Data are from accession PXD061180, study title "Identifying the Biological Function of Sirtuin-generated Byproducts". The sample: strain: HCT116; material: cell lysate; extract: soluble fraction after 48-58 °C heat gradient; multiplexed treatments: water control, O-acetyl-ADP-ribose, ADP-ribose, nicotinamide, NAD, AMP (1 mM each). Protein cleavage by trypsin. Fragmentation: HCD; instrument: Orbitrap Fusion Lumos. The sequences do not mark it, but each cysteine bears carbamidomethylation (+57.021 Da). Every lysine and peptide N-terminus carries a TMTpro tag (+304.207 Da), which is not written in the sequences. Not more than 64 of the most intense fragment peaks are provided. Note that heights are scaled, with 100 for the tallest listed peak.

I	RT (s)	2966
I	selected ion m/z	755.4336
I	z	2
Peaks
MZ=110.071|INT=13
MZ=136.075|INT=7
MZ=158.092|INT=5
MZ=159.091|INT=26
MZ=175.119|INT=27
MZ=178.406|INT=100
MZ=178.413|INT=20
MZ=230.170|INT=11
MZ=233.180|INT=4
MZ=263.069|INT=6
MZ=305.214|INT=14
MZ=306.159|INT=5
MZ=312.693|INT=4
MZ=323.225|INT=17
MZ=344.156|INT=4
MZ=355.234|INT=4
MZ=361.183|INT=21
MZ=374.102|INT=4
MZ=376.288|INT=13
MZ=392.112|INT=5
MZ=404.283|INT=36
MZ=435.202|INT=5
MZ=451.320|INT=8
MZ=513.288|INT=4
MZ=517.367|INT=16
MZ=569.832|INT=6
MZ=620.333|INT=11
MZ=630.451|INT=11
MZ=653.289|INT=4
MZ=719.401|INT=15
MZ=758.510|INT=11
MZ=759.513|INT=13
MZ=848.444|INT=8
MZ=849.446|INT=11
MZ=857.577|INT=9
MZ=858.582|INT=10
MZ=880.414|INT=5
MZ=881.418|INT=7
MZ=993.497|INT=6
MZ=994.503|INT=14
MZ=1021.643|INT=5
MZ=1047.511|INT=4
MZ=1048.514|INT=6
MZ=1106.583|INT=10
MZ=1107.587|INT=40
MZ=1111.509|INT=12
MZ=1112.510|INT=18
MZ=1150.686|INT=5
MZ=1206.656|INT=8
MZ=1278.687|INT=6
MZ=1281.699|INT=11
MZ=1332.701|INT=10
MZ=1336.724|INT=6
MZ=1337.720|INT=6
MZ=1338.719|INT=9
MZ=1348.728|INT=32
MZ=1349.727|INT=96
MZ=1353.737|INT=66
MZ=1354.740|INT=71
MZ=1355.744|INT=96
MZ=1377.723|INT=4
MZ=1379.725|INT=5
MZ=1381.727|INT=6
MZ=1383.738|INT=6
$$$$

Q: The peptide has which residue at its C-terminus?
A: R (arginine).

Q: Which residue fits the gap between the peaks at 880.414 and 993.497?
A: The observed gap, 113.083, agrees with the residue mass of leucine or isoleucine (L/I), 113.084.

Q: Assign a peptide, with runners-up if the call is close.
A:
- VLIQVYEGER [0.99]

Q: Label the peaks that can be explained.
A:
y_1 175.12
y_3 361.18
y_5 653.29
y_7 880.41
y_8 993.50
y_9 1106.58
b_1 404.28
b_2 517.37
b_3 630.45
b_4 758.51
b_5 857.58
y_1-NH3 158.09
y_3-NH3 344.16
a_1 376.29
immonium Y 136.08
whole tag 305.21
b_5 M+1 858.58

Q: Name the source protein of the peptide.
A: Heat shock 70 kDa protein 1-like (HSPA1L, P34931), residues 440 to 449 (shared; other genes: 2).

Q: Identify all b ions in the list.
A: b1, b2, b3, b4 and b5.

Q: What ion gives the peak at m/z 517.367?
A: The identity of the m/z 517.367 peak is b_2: the first 2 residues (VL), charge 1+.